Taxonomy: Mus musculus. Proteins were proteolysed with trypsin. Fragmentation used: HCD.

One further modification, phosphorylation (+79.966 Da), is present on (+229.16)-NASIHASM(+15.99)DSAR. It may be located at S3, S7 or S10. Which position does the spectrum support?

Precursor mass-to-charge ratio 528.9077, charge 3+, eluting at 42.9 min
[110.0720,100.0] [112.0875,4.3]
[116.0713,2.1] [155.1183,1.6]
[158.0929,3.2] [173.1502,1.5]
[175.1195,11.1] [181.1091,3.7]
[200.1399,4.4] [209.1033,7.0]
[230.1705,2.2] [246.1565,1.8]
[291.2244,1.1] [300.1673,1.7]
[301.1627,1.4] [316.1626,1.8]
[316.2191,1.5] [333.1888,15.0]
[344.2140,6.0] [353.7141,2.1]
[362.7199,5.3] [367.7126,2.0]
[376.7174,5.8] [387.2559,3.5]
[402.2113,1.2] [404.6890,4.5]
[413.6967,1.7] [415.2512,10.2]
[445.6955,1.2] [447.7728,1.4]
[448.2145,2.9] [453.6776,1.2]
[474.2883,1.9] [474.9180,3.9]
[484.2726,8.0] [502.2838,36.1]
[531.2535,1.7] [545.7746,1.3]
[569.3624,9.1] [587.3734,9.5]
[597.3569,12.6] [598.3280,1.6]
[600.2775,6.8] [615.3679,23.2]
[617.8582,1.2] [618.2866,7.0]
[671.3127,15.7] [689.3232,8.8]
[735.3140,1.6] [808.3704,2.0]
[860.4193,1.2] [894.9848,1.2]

There is a fit between y(3) at 333.1888 and y(4) at 448.2145 and S7, and none between y(3) at 333.1888 and y(4) at 448.2145 and S10. The ions b(5)^2 at 376.7174, b(3) at 502.2838 and b(4) at 615.3679 fit S7 and not S3. The site of modification is S7; the peptide is (+229.16)-NASIHAS(+79.97)M(+15.99)DSAR.

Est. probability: 98%
Matched peaks:
m/z 110.0720: H immonium
m/z 112.0875: R-NH3 immonium
m/z 158.0929: y(1)-NH3
m/z 175.1195: y(1)
m/z 181.1091: int. HA-CO
m/z 209.1033: int. HA
m/z 230.1705: tag ion
m/z 246.1565: y(2)
m/z 316.1626: y(3)-NH3
m/z 316.2191: a(1)
m/z 333.1888: y(3)
m/z 344.2140: b(1)
m/z 367.7126: b(5)-H2O^2
m/z 376.7174: b(5)^2
m/z 387.2559: a(2)
m/z 415.2512: b(2)
m/z 448.2145: y(4)
m/z 474.2883: a(3)
m/z 484.2726: b(3)-H2O
m/z 502.2838: b(3)
m/z 531.2535: y(5)-CH4SO
m/z 587.3734: a(4)
m/z 597.3569: b(4)-H2O
m/z 615.3679: b(4)
m/z 735.3140: y(7)-H3PO4